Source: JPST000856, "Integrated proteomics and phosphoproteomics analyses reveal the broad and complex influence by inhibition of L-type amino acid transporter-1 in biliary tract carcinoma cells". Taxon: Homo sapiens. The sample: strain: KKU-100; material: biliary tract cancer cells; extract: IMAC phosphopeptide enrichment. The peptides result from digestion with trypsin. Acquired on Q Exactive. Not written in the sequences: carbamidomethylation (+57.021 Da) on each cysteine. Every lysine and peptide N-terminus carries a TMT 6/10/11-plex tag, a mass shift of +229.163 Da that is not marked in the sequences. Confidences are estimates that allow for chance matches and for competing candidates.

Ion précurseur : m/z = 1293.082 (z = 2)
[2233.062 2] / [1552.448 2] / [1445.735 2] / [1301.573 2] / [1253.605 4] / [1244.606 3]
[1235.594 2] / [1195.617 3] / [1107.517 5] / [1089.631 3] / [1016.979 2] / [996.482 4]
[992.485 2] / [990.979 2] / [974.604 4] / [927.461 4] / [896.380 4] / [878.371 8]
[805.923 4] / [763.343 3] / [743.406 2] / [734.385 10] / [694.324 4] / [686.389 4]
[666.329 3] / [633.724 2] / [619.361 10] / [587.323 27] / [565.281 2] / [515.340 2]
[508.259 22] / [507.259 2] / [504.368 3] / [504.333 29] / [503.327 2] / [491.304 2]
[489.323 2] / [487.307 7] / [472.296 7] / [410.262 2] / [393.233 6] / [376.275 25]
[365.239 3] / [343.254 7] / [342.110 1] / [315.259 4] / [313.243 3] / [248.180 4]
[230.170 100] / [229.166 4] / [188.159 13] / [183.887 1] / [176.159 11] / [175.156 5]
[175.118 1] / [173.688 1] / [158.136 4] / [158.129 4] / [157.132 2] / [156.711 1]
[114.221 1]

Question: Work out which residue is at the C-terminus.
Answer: Lysine [K].

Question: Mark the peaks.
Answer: {"376.28": "y1 +K", "491.30": "y2 +D", "343.25": "b1 +I", "472.30": "b2 +E", "587.32": "b3 +D", "686.39": "b4 +V", "743.41": "b5 +G", "974.60": "y5-H3PO4", "1089.63": "y6-H3PO4", "927.46": "b7-H3PO4", "315.26": "a1", "230.17": "cleaved tag"}

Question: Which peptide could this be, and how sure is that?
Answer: IEDVGS(+79.97)DEEDDS(+79.97)GKDK [very strong]

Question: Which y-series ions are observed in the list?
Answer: y1 and y2.

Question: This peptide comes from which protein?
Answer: Heat shock protein HSP 90-beta (HSP90AB1, P08238), residues 250 to 265 (shared; other genes: 1).

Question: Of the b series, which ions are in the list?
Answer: b1, b2, b3, b4 and b5.

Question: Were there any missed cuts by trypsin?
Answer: No cut occurred after K14, so the count is 1.